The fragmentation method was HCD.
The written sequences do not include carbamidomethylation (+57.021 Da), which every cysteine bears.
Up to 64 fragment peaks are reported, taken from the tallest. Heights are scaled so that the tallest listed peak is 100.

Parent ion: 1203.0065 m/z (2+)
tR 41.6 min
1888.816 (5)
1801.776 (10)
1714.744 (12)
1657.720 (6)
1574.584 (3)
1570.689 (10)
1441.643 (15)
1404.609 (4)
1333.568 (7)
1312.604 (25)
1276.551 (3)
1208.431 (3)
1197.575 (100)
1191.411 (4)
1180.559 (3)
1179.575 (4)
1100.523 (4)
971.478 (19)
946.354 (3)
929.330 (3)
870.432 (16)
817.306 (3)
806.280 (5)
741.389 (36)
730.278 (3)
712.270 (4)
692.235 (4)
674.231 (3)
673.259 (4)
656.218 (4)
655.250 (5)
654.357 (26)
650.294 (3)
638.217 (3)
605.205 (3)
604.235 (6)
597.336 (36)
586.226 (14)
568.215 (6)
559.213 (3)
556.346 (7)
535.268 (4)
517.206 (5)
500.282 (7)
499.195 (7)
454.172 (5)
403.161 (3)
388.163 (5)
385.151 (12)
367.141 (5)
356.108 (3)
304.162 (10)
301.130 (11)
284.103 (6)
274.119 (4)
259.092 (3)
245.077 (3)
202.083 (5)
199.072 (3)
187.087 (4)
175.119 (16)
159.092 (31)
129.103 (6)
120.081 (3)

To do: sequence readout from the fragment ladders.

The neutral mass calculated from the precursor m/z 1203.0065 and charge 2+ is 2403.998 Da.

y series, read from the C-terminus, starting from water plus a proton (19.018):
y1 175.119: +156.101 = R
y2 304.162: +129.043 = E
y4 500.282: +196.120 = a gap that may be P + V (this step gives no order)
y5 597.336: +97.054 = P
y6 654.357: +57.021 = G
y7 741.389: +87.032 = S
y8 870.432: +129.043 = E
y9 971.478: +101.046 = T
y10 1100.523: +129.045 = E
y11 1197.575: +97.052 = P
y12 1312.604: +115.029 = D
y13 1441.643: +129.039 = E
y14 1570.689: +129.046 = E
y15 1657.720: +87.031 = S
y16 1714.744: +57.024 = G
y17 1801.776: +87.032 = S
y18 1888.816: +87.040 = S
Delta (MH+ - last y): 516.19 = a gap that this step does not resolve

b series, N-terminal residue first, counted from a proton (1.007):
b 403.161: +402.154 = a gap that this step does not resolve
b 517.206: +114.045 = N
b 604.235: +87.029 = S
b 1208.431: +604.196 = a gap that this step does not resolve

These steps get as far as [402.154 Da]NSSGSEEDPETESGP[196.120 Da]ER, leaving the gaps open.

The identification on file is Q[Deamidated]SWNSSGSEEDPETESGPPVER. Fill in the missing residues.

402.154 Da is Q[Deamidated]SW, whose residues add up to 402.154.
196.120 Da is PV, whose residues add up to 196.121.
Total: 2403.994 Da calculated, 2403.998 Da from the precursor.

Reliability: 99%
Ions assigned:
  159.092 imm W
  175.119 y1
  199.072 b2-H2O
  202.083 int. NS
  245.077 int. ED
  259.092 int. EE
  274.119 int. SW
  301.130 int. WN
  304.162 y2
  385.151 b3-H2O
  388.163 int. SWN
  403.161 b3
  499.195 b4-H2O
  500.282 y4
  517.206 b4
  586.226 b5-H2O
  597.336 y5
  604.235 b5
  654.357 y6
  673.259 b6-H2O
  730.278 b7-H2O
  741.389 y7
  817.306 b8-H2O
  870.432 y8
  946.354 b9-H2O
  971.478 y9
  1100.523 y10
  1179.575 y11-H2O
  1180.559 y11-NH3
  1191.411 b11-NH3
  1197.575 y11
  1208.431 b11
  1312.604 y12
  1441.643 y13
  1570.689 y14
  1657.720 y15
  1714.744 y16
  1801.776 y17
  1888.816 y18